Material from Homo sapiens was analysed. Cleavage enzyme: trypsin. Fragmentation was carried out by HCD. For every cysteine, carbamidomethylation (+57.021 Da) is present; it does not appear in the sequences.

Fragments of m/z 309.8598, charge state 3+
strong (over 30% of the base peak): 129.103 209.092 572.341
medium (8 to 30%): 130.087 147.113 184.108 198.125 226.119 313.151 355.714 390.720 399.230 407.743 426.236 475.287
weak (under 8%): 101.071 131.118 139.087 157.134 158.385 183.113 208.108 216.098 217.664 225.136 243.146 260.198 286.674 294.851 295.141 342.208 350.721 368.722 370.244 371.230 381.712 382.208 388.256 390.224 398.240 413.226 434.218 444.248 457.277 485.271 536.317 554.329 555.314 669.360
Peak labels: 147.113: y1 +K; 260.198: y2 +L; 388.256: y3 +Q; 475.287: y4 +S; 572.341: y5 +P; 286.674: y5^2; 350.721: y6^2 +K; 407.743: y7^2 +N; 129.103: y1-18; 130.087: y1-17; 370.244: y3-18; 371.230: y3-17; 457.277: y4-18; 554.329: y5-18; 555.314: y5-17; 342.208: y6-17^2; 399.230: y7-17^2; 216.098: internal SQ; 243.146: internal NK; 295.141: internal PSQ-18; 313.151: internal PSQ; 426.236: internal PSQL; 101.071: Imm-Q
Candidate peptides:
#1 LNKPSQLK: 99%
PTMs: none | Theoretical neutral mass: 926.5549 Da | Share of listed intensity explained: 65% | Protein match: Neuroendocrine convertase 1 (PCSK1, P29120) | Residues: 707-714 | Precursor neutral mass: 926.558 Da | Residues whose order the peaks leave open: none